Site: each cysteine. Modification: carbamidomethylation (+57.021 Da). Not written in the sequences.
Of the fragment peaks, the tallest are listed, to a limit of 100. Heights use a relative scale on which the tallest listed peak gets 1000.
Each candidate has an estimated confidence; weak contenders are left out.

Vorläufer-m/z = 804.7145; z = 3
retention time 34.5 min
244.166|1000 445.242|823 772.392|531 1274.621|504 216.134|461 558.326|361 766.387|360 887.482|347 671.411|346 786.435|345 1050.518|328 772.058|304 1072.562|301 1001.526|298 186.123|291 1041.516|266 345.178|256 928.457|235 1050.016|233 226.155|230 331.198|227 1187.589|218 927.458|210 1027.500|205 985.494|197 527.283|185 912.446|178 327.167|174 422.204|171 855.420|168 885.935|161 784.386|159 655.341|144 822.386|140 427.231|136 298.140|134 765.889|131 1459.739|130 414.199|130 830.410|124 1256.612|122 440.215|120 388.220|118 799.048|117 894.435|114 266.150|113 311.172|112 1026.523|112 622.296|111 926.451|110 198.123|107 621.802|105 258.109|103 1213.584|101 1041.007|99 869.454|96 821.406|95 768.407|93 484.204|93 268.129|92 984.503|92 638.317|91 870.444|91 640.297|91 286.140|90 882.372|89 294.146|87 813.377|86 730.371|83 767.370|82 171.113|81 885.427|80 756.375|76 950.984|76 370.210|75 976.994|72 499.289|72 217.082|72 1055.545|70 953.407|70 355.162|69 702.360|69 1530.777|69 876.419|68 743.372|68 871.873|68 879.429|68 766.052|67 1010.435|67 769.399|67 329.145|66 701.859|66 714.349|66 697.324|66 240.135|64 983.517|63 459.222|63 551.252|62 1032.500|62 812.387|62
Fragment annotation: int(IG) (171.113), int(GK) (186.123), b2-H2O (198.123), b2 (216.134), int(TD) (217.082), y2-H2O (226.155), y2 (244.166), int(QE) (258.109), b3-H2O (327.167), int(QEA) (329.145), y3 (331.198), b3 (345.178), y4-H2O (370.210), y4 (388.220), b4-H3PO4 (414.199), y5-H2O (427.231), y5 (445.242), b5-H3PO4 (527.283), y6 (558.326), b12-H3PO4(2+) (621.802), b6-H3PO4 (655.341), y7 (671.411), y14(2+) (701.859), y14(2+) isotope (702.360), b14-H3PO4(2+) (714.349), y15(2+) (730.371), y16(2+) (765.889), precursor-H3PO4(3+) (772.058), precursor-H3PO4(3+) isotope (772.392), b7-H3PO4 (784.386), y8 (786.435), precursor-NH3(3+) (799.048), y17-H2O(2+) (821.406), b16-H3PO4(2+) (822.386), y17(2+) (830.410), b8-H3PO4 (855.420), y18-H2O(2+) (885.427), y18-NH3(2+) (885.935), y9 (887.482), y18(2+) (894.435), b9-H3PO4 (912.446), y19(2+) (950.984), b8 (953.407), y10-H2O (983.517), y10-NH3 (984.503), y20-H3PO4(2+) (985.494), y10 (1001.526), y21-H3PO4(2+) (1050.016), y21-H3PO4(2+) isotope (1050.518), y11-NH3 (1055.545), y11 (1072.562), y12 (1187.589), y13-H2O (1256.612), y13 (1274.621), y15 (1459.739), y16 (1530.777)
What it could be:
  SKES(+79.97)LQEAGKSDANTDLIGGSPK	99%
Mods: phosphorylation on S4 | Molecular formula: C96H163N28O42P | Error: -0.0 ppm | Matched intensity: 71% | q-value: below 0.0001 | Source protein: Monocarboxylate transporter 1 (Slc16a1, P53986) | Order not shown by the fragments: S1-K2, P22-K23

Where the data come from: The sample originates from Mus musculus. Conditions of this sample: strain: C57; material: sensorimotor cortex homogenate; treatment: alpha-synuclein preformed fibrils; time: 3 months post-injection; extract: phosphopeptide enrichment (PolyMAC). Enzyme: trypsin. Fragmentation: HCD; instrument: Orbitrap Fusion Lumos.